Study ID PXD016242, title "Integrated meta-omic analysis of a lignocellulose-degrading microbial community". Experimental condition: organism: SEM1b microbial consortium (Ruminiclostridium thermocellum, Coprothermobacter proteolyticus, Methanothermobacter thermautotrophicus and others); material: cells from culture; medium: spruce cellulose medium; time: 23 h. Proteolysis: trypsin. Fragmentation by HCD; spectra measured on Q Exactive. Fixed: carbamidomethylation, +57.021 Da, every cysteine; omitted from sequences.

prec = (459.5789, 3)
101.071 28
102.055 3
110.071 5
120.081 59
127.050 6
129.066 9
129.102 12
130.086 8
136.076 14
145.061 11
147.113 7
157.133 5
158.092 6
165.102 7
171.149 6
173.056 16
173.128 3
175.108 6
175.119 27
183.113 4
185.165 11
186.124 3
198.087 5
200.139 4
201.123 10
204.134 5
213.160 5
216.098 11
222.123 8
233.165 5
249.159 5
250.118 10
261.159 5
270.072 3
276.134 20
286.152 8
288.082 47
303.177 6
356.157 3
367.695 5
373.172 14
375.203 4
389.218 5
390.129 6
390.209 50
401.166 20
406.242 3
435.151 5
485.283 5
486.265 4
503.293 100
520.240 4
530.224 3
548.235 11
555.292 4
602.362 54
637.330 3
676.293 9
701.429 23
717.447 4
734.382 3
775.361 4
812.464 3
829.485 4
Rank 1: DGDIFQVVLSQR
Probability: 99%
Next best: none
Modified residues: none; Precursor error: +3.8 ppm; Share of listed intensity explained: 80%; Bond coverage: 10 of 11; Protein: Anthranilate synthase component 1 (trpE, A3DDT0); Residues whose order the peaks leave open: D1-G2
Fragment annotation: immonium Q = 101.071, immonium F = 120.081, a2 = 145.061, y1-NH3 = 158.092, b2 = 173.056, internal LS-CO = 173.128, y1 = 175.119, internal LS-H2O = 183.113, internal VL-CO = 185.165, internal SQ-H2O = 198.087, internal LS = 201.123, internal VL = 213.160, internal SQ = 216.098, internal IF-CO = 233.165, internal IF = 261.159, b3-H2O = 270.072, internal FQ = 276.134, y2-NH3 = 286.152, b3 = 288.082, y2 = 303.177, a4 = 373.172, internal FQV = 375.203, internal IFQ = 389.218, y3 = 390.209, b4 = 401.166, y7-H2O²⁺ = 406.242, y4-H2O = 485.283, y4-NH3 = 486.265, y4 = 503.293, a5 = 520.240, b5-H2O = 530.224, b5 = 548.235, y5 = 602.362, b6 = 676.293, y6 = 701.429, b7 = 775.361, y7-NH3 = 812.464, y7 = 829.485